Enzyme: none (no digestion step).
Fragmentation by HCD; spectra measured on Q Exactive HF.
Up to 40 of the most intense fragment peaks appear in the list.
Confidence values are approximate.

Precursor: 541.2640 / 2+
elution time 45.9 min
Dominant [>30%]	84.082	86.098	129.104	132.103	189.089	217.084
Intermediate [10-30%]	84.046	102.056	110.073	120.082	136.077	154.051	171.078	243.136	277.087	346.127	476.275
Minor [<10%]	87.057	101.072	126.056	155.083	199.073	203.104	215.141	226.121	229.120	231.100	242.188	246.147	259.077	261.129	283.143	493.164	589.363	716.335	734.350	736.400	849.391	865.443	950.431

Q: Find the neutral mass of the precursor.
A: Applying (m/z − 1.00728) × 2 yields 1080.513 Da.

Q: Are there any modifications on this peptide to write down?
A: Yes, report oxidation on M4.

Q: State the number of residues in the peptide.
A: Its length is 9 residues.

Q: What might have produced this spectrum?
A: SEEM[Oxidation]IKSEL
Posterior probability: 0.99
Also possible: none found

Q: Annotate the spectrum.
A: y1 = 132.103, y4 = 476.275, y5 = 589.363, y6 = 736.400, y7 = 865.443, b2 = 217.084, b3 = 346.127, b4 = 493.164, b6 = 734.350, b8 = 950.431, y2-H2O = 243.136, b2-H2O = 199.073, b6-H2O = 716.335, a2 = 189.089, IK internal = 242.188, EM[Oxidation]-H2O internal = 259.077, M[Oxidation]I internal = 261.129, EM[Oxidation] internal = 277.087, Imm-E-H2O = 84.046, Imm-K-NH3 = 84.082, Imm-L/I = 86.098, Imm-E = 102.056

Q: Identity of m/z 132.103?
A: You are looking at y1 at m/z 132.103, which corresponds to the last residue (L), charge 1+.

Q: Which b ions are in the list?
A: b2, b3, b4, b6 and b8.